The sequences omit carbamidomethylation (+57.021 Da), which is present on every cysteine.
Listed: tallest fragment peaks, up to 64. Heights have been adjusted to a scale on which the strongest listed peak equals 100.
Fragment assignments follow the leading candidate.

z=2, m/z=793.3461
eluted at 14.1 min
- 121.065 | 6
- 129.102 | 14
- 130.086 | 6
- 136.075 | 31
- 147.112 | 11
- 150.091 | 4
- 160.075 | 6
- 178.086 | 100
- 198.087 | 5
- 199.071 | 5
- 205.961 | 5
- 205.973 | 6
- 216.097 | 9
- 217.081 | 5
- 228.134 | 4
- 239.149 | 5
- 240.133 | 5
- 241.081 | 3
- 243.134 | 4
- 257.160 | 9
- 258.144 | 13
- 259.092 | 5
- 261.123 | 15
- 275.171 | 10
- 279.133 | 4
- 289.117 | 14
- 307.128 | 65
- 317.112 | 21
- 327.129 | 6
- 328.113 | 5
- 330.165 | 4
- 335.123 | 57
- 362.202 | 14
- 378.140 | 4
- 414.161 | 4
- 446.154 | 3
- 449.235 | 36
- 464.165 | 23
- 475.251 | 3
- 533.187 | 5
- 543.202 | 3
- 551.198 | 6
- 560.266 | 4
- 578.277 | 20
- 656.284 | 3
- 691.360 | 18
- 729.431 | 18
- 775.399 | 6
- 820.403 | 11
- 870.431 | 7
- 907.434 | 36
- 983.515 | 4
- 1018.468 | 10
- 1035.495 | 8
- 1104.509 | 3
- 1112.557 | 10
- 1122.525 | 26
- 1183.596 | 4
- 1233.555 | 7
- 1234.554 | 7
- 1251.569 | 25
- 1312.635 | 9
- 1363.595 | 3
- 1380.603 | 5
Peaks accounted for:
* 147.11 = y1 +K
* 275.17 = y2 +Q
* 362.20 = y3 +S
* 449.24 = y4 +S
* 578.28 = y5 +E
* 691.36 = y6 +L
* 820.40 = y7 +E
* 907.43 = y8 +S
* 1035.50 = y9 +Q
* 1122.53 = y10 +S
* 1251.57 = y11 +E
* 1380.60 = y12 +E
* 335.12 = b2 +[+42.0106]-YE
* 464.17 = b3 +E
* 551.20 = b4 +S
* 129.10 = y1-18
* 130.09 = y1-17
* 257.16 = y2-18
* 258.14 = y2-17
* 560.27 = y5-18
* 1018.47 = y9-17
* 1104.51 = y10-18
* 1233.56 = y11-18
* 317.11 = b2-18
* 446.15 = b3-18
* 533.19 = b4-18
* 178.09 = a1
* 307.13 = a2
* 198.09 = SQ-18 internal
* 199.07 = ES-18 internal
* 216.10 = SQ internal
* 217.08 = ES internal
* 241.08 = EE-18 internal
* 243.13 = EL internal
* 259.09 = EE internal
* 330.17 = SEL internal
* 136.08 = imm(Y)
* 1234.55 = y11-18 M+1
Candidates:
- [+42.0106]-YEESQSELESSQK	0.70
- other	0.30
Measured neutral mass: 1584.678 Da

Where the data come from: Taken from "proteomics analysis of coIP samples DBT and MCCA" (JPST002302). The sample analysed here came from Mus musculus. The proteins were cleaved with trypsin. How were the spectra acquired? On Q Exactive, using HCD.